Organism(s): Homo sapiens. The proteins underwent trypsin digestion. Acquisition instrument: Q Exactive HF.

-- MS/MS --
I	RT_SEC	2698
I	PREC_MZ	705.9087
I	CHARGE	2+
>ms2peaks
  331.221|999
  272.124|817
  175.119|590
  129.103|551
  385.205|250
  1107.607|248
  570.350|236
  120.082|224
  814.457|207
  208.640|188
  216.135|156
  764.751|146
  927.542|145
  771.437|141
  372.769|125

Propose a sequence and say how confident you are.
AAEIVLSALPDRR
Certainty: very strong

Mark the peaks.
331.22 (y2) | 272.12 (b3) | 175.12 (y1) | 385.21 (b4) | 570.35 (y10²⁺) | 814.46 (y7) | 927.54 (y8)

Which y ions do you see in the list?
y1, y2, y7, y8 and y10.

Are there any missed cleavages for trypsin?
The count is 1, after R12.

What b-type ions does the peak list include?
b3 and b4.

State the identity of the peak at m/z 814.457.
The ion y7 gives the peak at m/z 814.457; it corresponds to the last 7 residues (SALPDRR), charge 1+.